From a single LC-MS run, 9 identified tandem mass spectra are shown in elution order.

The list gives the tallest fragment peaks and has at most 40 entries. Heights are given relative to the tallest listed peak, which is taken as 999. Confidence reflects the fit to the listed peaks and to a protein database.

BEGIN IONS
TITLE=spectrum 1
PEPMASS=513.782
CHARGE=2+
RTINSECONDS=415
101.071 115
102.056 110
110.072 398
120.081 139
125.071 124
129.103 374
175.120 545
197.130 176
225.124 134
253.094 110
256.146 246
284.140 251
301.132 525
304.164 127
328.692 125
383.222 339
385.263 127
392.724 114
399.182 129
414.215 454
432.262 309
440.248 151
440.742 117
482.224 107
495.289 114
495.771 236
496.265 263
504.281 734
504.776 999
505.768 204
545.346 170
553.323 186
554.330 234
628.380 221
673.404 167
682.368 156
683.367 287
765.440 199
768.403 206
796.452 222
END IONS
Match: [-17.0265]-QLEQIKER - very likely
Modified residues: cyclisation to pyroglutamate on the N-terminus
Precursor neutral mass: 1025.549 Da
Order taken from the database: Q1-L2
Assigned peaks: y1 175.120, y2 304.164, y3 432.262, y4 545.346, y5 673.404, b2 225.124, b4 482.224, y5-NH3++ 328.692, y6-H2O++ 392.724, a2 197.130, prec-H2O++ 504.776, imm. Q 101.071, imm. E 102.056

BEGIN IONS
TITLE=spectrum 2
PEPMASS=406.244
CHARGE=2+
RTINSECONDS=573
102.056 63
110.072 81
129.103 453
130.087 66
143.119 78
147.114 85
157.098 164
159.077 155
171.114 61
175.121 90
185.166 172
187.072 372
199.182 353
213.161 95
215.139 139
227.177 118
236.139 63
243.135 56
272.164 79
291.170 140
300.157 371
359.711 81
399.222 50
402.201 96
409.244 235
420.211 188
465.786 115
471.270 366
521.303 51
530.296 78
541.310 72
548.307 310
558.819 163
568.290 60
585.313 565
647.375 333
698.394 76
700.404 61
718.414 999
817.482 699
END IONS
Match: LINPAQR - near certain
Modified residues: none
Precursor neutral mass: 810.473 Da
Order taken from the database: P4-Q6
Assigned peaks: y1 175.121, y4 471.270, y4++ 236.139, y5 585.313, y6 698.394, b2 227.177, y5-NH3 568.290, a2 199.182
Likely also present: VGEIVAVKEGSK [z=3] - y1 147.114, b2 157.098, y3 291.170, y4 420.211, y5 548.307, y6 647.375, y7 718.414, y8 817.482

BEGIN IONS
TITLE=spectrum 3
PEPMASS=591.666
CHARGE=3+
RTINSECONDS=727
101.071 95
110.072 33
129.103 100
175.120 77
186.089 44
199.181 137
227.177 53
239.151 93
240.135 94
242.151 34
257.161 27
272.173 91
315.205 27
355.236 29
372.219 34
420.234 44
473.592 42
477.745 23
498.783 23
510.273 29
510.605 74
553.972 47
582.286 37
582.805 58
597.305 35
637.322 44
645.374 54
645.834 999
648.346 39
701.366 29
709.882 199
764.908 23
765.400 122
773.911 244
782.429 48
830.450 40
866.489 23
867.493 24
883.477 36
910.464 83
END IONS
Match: LLQKPGTYEGLNAGRR - very likely
Modified residues: none
Precursor neutral mass: 1771.976 Da
Order taken from the database: G6-E9, G10-R15
Assigned peaks: y1 175.120, y7++ 372.219, y11++ 597.305, y12++ 645.834, y13++ 709.882, y13+++ 473.592, y14++ 773.911, y15++ 830.450, y15+++ 553.972, b2 227.177, b3 355.236, y12-NH3++ 637.322, y13-NH3++ 701.366, y14-H2O++ 764.908, y14-NH3++ 765.400, a2 199.181, NA internal 186.089, LQ internal 242.151, QK internal 257.161, imm. Q 101.071

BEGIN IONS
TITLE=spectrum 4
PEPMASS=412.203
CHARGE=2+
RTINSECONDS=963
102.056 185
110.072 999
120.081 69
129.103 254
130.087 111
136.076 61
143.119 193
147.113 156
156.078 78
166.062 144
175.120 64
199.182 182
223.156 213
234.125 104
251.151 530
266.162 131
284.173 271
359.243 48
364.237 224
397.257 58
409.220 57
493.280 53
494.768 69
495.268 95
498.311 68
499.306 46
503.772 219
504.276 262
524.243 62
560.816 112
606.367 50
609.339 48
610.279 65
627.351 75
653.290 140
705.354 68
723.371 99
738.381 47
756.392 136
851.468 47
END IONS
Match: GLEDFSR - very likely
Modified residues: none
Precursor neutral mass: 822.391 Da
Order taken from the database: G1-L2, F5-S6
Assigned peaks: y1 175.120, y3 409.220, y4 524.243, y5 653.290, a2 143.119, imm. E 102.056, imm. F 120.081
Likely also present: LLHLEETLHK [z=3] - y1 147.113, y2 284.173, b3 364.237, y3 397.257, y5 627.351, y6 756.392

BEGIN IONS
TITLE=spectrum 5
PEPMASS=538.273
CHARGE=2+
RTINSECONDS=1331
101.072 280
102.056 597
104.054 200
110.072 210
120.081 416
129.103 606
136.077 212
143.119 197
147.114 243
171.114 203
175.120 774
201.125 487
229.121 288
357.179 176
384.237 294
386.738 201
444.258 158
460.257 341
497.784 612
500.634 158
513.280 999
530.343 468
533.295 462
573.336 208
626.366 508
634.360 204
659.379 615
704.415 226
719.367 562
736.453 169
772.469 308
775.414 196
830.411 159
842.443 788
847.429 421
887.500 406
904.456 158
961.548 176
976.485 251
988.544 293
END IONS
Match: VEQWMLNR - near certain
Modified residues: none
Precursor neutral mass: 1074.531 Da
Order taken from the database: M5-N7
Assigned peaks: y1 175.120, y4 533.295, y5 719.367, y6 847.429, y7 976.485, b2 229.121, b3 357.179, y6-NH3 830.411, a2 201.125, imm. Q 101.072, imm. E 102.056, imm. M 104.054
Likely also present: RNIEITDLENLKR [z=3] - b3 384.237, b4 513.280, y4 530.343, b5 626.366, y6 772.469, b7 842.443, y7 887.500, y8 988.544

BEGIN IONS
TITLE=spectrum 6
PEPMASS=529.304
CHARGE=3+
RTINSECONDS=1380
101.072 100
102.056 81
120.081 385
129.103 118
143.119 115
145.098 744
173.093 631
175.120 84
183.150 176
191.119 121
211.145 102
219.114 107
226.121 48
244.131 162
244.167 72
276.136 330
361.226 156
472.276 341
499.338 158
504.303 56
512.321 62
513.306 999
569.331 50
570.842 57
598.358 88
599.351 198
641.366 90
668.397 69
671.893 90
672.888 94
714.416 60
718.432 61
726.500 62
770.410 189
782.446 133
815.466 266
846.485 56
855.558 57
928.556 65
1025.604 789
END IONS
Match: TAAFGIPITEKVNPK - near certain
Modified residues: none
Precursor neutral mass: 1584.890 Da
Order taken from the database: T1-A2, G5-I6, E10-N13, P14-K15
Assigned peaks: y2 244.167, y6 714.416, y7 815.466, y8 928.556, y9 1025.604, y9++ 513.306, y11++ 598.358, y12++ 671.893, b2 173.093, b3 244.131, y1-H2O 129.103, y9-H2O++ 504.303, b3-H2O 226.121, a2 145.098, IP-CO internal 183.150, AF-CO internal 191.119, IP internal 211.145, AF internal 219.114, AFG internal 276.136, ITEK internal 472.276, PITEK internal 569.331, PITEKV internal 668.397, imm. E 102.056, imm. F 120.081
Likely also present: LRLEEEFGGEVEKVPVKR [z=4] - y1 175.120, y4 499.338, b4 512.321, b5 641.366, y6 726.500, b6 770.410

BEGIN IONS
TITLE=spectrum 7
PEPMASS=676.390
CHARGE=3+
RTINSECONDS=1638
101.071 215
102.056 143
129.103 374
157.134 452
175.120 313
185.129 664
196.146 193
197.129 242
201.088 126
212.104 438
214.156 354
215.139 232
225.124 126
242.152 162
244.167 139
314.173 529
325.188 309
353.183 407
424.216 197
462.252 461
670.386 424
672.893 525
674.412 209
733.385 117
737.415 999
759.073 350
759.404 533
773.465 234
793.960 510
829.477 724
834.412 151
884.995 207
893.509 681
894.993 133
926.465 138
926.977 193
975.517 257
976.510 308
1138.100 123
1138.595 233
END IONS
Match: QIQAIEGANVYSLRPVIR - very likely
Modified residues: none
Precursor neutral mass: 2026.148 Da
Order taken from the database: Q1-I2, G7-I17
Assigned peaks: y1 175.120, y12++ 672.893, y13++ 737.415, y14++ 793.960, y15++ 829.477, y16++ 893.509, b2 242.152, y16-NH3++ 884.995, b2-NH3 225.124, b3-NH3 353.183, a1 101.071, a2 214.156, prec-H2O+++ 670.386, AI-CO internal 157.134, AI internal 185.129, PV internal 197.129, AIE internal 314.173, imm. E 102.056

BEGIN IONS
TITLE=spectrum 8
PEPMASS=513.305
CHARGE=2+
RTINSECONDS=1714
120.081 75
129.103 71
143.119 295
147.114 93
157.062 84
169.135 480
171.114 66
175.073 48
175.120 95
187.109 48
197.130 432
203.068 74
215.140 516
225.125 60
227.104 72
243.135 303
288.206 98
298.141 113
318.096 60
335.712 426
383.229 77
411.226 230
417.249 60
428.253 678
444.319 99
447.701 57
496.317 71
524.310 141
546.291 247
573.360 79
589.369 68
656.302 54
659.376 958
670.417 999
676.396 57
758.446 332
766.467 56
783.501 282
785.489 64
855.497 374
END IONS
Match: GLPVIEELR - near certain
Modified residues: none
Precursor neutral mass: 1024.595 Da
Order taken from the database: G1-L2
Assigned peaks: y1 175.120, y2 288.206, y3 417.249, y4 546.291, y5 659.376, y6 758.446, y7 855.497, y7++ 428.253, b2 171.114, a2 143.119

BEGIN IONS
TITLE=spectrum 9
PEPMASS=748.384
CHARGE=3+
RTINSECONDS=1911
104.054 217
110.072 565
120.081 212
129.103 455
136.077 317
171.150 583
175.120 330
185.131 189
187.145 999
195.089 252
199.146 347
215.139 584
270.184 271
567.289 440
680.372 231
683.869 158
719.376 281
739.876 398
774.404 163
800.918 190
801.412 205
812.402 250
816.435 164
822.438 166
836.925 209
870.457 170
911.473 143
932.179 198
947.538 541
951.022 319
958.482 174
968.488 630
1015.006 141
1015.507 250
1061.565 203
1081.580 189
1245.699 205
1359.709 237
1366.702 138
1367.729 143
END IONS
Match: TILDEAYAGDIIGVHDNGTLR - very likely
Modified residues: none
Precursor neutral mass: 2242.130 Da
Order taken from the database: T1-I2, L3-A6, G9-I11, H15-L20
Assigned peaks: y1 175.120, y7 812.402, y8 911.473, y9 968.488, y10 1081.580, y13 1366.702, y13++ 683.869, y14++ 719.376, y15++ 800.918, y19++ 1015.006, b2 215.139, a2 187.145, imm. H 110.072, imm. Y 136.077, y19++ M+1 1015.507
Likely also present: VVALSGGYSRDEAAQKLALNPGLIASFSR [z=4] - b2 199.146, b3 270.184, y5 567.289, y6 680.372, y9 947.538, y12 1245.699

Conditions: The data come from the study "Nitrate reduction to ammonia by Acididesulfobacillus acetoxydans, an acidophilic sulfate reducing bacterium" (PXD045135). Sample species: Acididesulfobacillus acetoxydans. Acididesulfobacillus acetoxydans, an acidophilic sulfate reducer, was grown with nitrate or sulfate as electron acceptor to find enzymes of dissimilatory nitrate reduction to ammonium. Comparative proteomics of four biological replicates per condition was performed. Conditions of this sample: strain: DSM 29876; material: cells; medium: anoxic basal medium with glycerol and yeast extract; time: mid-exponential phase; treatment: nitrate as electron acceptor (20 mM nitrate). enzyme=trypsin. The measurements used Orbitrap Exploris 480 as the mass spectrometer and HCD for fragmentation.